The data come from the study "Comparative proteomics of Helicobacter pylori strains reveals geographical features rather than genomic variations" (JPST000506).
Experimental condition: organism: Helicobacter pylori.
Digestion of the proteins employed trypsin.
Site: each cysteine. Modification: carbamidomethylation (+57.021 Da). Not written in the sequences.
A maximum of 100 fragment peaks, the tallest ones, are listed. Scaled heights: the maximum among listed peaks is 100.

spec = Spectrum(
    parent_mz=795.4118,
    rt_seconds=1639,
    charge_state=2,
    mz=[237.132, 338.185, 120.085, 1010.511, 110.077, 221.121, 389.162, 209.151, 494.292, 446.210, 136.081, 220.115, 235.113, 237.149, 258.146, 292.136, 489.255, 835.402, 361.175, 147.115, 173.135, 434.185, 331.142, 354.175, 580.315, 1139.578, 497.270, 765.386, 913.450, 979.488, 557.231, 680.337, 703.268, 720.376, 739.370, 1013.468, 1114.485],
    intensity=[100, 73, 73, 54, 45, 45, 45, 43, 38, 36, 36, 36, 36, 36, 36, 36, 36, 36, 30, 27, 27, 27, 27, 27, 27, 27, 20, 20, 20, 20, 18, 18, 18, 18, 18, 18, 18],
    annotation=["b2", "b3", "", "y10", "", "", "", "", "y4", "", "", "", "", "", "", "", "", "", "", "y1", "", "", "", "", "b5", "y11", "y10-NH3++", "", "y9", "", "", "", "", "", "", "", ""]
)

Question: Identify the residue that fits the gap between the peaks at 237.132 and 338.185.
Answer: Here the gap is 101.053, a match for threonine (T) with its residue mass of 101.048.

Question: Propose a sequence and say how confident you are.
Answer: VHTIEPGAYGAYLAK (99%)

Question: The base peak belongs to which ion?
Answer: m/z 237.132 = b2; the first 2 residues (VH), charge 1+.

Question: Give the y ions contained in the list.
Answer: y1, y4, y9, y10 and y11.

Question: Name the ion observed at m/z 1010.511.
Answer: m/z 1010.511 is identified as y10, representing the last 10 residues (PGAYGAYLAK), charge 1+.